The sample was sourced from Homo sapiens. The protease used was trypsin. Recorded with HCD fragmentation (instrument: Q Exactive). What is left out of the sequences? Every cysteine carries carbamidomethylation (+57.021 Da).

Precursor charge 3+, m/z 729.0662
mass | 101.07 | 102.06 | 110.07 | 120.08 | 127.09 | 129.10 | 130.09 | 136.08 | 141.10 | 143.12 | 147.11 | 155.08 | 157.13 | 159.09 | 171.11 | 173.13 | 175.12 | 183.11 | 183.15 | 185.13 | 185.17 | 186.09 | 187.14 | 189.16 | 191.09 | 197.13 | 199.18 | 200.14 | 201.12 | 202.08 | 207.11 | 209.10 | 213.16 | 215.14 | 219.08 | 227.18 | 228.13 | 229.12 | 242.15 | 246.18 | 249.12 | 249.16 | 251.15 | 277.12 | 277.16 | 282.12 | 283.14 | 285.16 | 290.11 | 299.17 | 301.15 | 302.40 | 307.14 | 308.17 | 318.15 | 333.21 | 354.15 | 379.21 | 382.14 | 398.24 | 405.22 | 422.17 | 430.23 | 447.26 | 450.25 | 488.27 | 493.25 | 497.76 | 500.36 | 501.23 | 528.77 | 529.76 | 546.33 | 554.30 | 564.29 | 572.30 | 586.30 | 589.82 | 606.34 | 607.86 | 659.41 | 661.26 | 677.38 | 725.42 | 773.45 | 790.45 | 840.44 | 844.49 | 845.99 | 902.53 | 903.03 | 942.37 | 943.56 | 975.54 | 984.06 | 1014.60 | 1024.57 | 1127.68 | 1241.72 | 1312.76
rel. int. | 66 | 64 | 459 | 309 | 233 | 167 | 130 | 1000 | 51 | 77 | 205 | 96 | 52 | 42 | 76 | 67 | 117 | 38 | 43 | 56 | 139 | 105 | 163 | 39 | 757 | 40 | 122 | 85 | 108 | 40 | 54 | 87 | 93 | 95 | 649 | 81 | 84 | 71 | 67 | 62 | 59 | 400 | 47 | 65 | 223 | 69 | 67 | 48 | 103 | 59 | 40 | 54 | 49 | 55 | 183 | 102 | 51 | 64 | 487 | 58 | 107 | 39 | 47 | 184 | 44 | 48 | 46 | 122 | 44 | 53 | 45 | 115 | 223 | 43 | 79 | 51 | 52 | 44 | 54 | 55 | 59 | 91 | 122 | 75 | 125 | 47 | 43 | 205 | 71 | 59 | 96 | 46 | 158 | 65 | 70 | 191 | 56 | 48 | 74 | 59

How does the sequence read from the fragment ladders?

Precursor m/z 729.0662, charge 3+, neutral mass 2184.177 Da.

Beginning at water plus a proton (19.018), read the y ions from the C-terminus:
y1 147.11: +128.09 = K
y2 246.18: +99.07 = V
y3 333.21: +87.03 = S
y4 447.26: +114.05 = N
y5 546.33: +99.07 = V
y6 659.41: +113.08 = L/I
y7 773.45: +114.04 = N
y8 844.49: +71.04 = A
y9 943.56: +99.07 = V
y10 1014.60: +71.04 = A
y11 1127.68: +113.08 = L/I
y12 1241.72: +114.04 = N
y13 1312.76: +71.04 = A
Remaining mass between the last y ion and MH+: 872.42 = a gap of unknown composition

b series | from N-terminus | start H+ (1.007):
b2 219.08: +218.07 = a gap, perhaps A + M(+15.99), or M + S
b3 382.14: +163.06 = Y

Across the two ladders, b 382.14 to the complement of y 1312.76: 491.29 = a gap of unknown composition

Together the steps give {218.07}Y{491.29}ANLAVANLVNSVK, with each open stretch written as its mass. L stands for leucine or isoleucine, which have the same mass.

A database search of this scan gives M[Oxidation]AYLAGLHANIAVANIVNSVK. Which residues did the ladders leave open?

The gap of 218.07 is M[Oxidation]A, calculated 218.073.
The gap of 491.29 is LAGLH, calculated 491.286.
Whole peptide: calculated 2184.173 Da, measured 2184.177.

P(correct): 99%
Fragment matches: 136.08: imm(Y), 191.09: a2, 219.08: b2, 382.14: b3, 110.07: imm(H), 249.16: internal YL-CO, 546.33: y5, 277.16: internal YL, 147.11: y1, 844.49: y8, 1014.60: y10, 447.26: y4, 318.15: b3-CH4SO, 129.10: y1-H2O, 943.56: y9, 185.17: internal IV-CO, 130.09: y1-NH3, 773.45: y7, 529.76: b10(2+), 186.09: internal AN, 333.21: y3, 903.03: y18(2+)+i, 155.08: b2-CH4SO, 213.16: internal IV, 209.10: internal HA, 200.14: internal NI-CO, 228.13: internal NI, 143.12: internal GL-CO, 171.11: internal GL, 725.42: y14(2+), 1241.72: y12, 845.99: y17(2+), 984.06: y19(2+), 283.14: internal VNS-H2O, 242.15: internal LAG, 975.54: y19-NH3(2+), 379.21: internal AGLH, 246.18: y2, 659.41: y6, 1312.76: y13, 902.53: y18(2+), 299.17: internal ANI, 398.24: internal NIAV, 185.13: internal LA, 308.17: internal GLH, 586.30: b11(2+), 157.13: internal LA-CO, 354.15: a3, 285.16: internal VAN, 1127.68: y11, 430.23: y4-NH3, 251.15: internal LH, 301.15: internal VNS, 202.08: internal NS